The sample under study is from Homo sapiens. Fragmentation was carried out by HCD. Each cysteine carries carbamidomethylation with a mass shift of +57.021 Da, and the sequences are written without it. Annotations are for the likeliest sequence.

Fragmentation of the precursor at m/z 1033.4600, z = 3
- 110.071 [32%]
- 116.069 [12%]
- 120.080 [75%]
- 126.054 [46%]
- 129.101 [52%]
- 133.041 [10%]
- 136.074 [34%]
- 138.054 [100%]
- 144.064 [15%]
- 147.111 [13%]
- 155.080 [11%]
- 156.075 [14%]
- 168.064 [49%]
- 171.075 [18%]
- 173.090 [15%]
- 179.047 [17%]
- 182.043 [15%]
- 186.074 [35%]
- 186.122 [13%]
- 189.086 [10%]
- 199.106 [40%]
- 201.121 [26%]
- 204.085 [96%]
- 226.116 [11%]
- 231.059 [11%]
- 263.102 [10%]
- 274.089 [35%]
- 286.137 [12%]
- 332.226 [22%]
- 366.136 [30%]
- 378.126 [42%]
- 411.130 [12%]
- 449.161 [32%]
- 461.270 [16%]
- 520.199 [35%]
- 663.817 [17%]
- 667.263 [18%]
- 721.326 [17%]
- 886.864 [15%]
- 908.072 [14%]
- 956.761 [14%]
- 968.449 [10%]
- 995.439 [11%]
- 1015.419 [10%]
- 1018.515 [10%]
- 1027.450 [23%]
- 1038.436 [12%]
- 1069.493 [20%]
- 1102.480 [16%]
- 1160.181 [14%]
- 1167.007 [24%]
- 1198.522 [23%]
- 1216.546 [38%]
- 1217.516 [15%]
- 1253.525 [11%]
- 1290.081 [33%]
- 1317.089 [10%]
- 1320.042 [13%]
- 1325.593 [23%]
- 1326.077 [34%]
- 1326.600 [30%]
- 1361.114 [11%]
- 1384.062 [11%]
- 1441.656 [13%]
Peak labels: 120.080 F immonium, 129.101 y1-H2O, 378.126 b3, 1216.546 y20(2+), 520.199 b5, 1290.081 y21(2+), 449.161 b4, 1326.600 y11, 1167.007 y19(2+), 1198.522 y10, 1027.450 p-H2O(3+), 1325.593 y22(2+), 332.226 y3, 1069.493 y9, 667.263 b6, 663.817 y11(2+), 721.326 y12(2+), 1102.480 y18(2+), 461.270 y4, 886.864 b15(2+), 956.761 y24(3+), 147.111 y1, 1441.656 y12, 1038.436 y17(2+), 1361.114 y23(2+), 1384.062 b23(2+), 231.059 b2, 968.449 y8, 133.041 C(cam) immonium, 1317.089 y22-NH3(2+), 1015.419 b17(2+)
Rank 1: DDFAAFVEKCCKADDKETCFAEEGKK
Estimated confidence: 99%
Calculated mass: 3097.3467 Da | From protein: Albumin (ALB, P02768) | Precursor neutral mass: 3097.358 Da | Stretches of unproven order: C10-D14, C19-E22, G24-K25